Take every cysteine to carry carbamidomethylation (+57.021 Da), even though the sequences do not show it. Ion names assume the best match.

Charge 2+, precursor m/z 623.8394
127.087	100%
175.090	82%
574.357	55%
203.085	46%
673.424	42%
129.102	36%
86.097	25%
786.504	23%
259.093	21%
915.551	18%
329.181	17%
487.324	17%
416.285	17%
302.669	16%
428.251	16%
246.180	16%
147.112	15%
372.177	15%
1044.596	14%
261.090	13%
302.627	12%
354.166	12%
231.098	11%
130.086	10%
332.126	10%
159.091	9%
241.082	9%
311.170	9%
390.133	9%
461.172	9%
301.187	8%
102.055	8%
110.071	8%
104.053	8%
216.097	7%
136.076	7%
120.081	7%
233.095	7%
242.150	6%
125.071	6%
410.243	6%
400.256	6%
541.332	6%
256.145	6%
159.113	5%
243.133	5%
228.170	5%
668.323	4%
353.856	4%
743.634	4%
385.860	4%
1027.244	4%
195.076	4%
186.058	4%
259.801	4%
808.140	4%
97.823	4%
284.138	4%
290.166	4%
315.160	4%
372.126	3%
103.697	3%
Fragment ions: 147.112 = y1 +K, 246.180 = y2 +V, 416.285 = y4 +GL, 487.324 = y5 +A, 574.357 = y6 +S, 673.424 = y7 +V, 786.504 = y8 +L, 915.551 = y9 +E, 1044.596 = y10 +E, 203.085 = b2 +AM, 332.126 = b3 +E, 461.172 = b4 +E, 129.102 = y1-18, 130.086 = y1-17, 228.170 = y2-18, 175.090 = a2, 216.097 = internal SAG, 231.098 = internal EE-28, 233.095 = internal ME-28, 241.082 = internal EE-18, 242.150 = internal AGL, 243.133 = internal EL, 259.093 = internal EE, 261.090 = internal ME, 329.181 = internal SAGL, 354.166 = internal EEL-18, 372.177 = internal EEL, 390.133 = internal MEE, 86.097 = L/I immonium, 102.055 = E immonium, 104.053 = M immonium
Rank 1: AMEELVSAGLVK (0.99)
Modified residues: none
Monoisotopic mass: 1245.6639 Da
Error: +0.3 ppm
Explained intensity: 67%
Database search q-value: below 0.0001
Measured neutral mass: 1245.664 Da
Order not shown by the fragments: A1-M2, G9-L10

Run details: The sample originates from Echinococcus multilocularis. The study characterises the proteome of in vitro grown Echinococcus multilocularis metacestodes, comparing vesicle tissue, vesicle fluid and conditioned culture medium, plus vesicle fluid from infected mice, and uses targeted proteomics to follow uptake of HA-tagged antigen B subunits. Conditions of this sample: material: metacestode vesicle tissue; method: nanoLC C18, Q Exactive, data-dependent label-free. The enzyme used for digestion was trypsin. The spectra were recorded with HCD fragmentation.